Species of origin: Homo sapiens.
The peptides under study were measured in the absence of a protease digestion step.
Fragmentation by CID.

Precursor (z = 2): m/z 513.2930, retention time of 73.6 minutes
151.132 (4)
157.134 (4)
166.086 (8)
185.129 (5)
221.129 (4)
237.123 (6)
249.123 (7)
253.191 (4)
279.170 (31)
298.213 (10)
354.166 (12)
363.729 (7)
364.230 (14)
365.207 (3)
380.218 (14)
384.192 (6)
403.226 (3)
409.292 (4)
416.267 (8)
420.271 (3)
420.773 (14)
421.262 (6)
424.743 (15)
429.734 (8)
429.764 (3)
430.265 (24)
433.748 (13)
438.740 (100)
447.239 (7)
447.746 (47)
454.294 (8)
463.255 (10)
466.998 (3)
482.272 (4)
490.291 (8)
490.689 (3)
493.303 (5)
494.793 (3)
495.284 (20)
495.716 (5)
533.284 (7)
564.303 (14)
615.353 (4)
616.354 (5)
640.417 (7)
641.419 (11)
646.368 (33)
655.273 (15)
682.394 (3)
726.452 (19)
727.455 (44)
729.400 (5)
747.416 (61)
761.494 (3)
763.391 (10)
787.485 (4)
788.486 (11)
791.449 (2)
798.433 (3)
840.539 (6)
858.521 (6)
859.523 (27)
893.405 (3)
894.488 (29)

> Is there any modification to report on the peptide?
No modification to report.

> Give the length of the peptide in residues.
Residues: 9.

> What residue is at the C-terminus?
Leucine or isoleucine, L/I.

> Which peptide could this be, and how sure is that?
ARASFLTFL, firm, 99%

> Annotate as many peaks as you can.
221.13 is internal TF-CO; 249.12 is internal TF; 279.17 is y2; 365.21 is b7-H2O 2+; 380.22 is y3; 438.74 is b8-H2O 2+; 447.75 is b8 2+; 493.30 is y4; 533.28 is b5; 646.37 is b6; 729.40 is b7-H2O; 747.42 is b7; 798.43 is y7; 894.49 is b8
Likely co-fragmented peptide: GRIVTIFAF (2+), giving 166.09 is y1; 237.12 is y2; 384.19 is y3; 640.42 is b6; 787.49 is b7; 858.52 is b8